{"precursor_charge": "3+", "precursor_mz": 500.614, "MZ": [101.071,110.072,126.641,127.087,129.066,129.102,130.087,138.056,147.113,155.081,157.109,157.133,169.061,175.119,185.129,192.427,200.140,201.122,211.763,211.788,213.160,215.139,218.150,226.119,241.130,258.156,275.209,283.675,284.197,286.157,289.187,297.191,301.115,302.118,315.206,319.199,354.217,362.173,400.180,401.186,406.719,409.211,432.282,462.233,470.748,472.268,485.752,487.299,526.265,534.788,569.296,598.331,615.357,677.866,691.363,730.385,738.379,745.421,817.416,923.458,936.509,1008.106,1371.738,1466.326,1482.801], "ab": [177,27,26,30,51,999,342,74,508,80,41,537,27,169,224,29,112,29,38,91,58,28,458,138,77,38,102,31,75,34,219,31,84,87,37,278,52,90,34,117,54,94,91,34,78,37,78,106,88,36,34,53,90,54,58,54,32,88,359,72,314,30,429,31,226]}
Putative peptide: KTRPQGSGQQLTAK - secure, 99%
Mods: none | Formula: C62H110N22O21 | Monoisotopic mass: 1498.8216 Da | Backbone bonds with an ion: 8 of 13 | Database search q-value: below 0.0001 | Precursor neutral mass: 1498.820 Da | Stretches of unproven order: T2-S7
Peak assignments:
ion	m/z
Q immonium	101.071
y1-H2O	129.102
y1-NH3	130.087
y1	147.113
y2-H2O	200.140
y2-NH3	201.122
y2	218.150
y3	319.199
b8++	406.719
y4	432.282
b9-NH3++	462.233
b9++	470.748
b10-NH3++	526.265
b10++	534.788
y13-NH3++	677.866
y7	745.421
y13	1371.738

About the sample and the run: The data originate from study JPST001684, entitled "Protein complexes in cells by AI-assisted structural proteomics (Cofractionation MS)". Sample source (organism): Bacillus subtilis subsp. subtilis str. 168. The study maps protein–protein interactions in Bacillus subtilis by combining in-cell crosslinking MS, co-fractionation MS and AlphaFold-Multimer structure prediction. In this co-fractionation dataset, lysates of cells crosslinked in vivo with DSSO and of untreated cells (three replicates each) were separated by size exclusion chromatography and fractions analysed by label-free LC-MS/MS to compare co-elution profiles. The sample: strain: 168. The proteins had been digested by trypsin. Acquisition instrument: Q Exactive.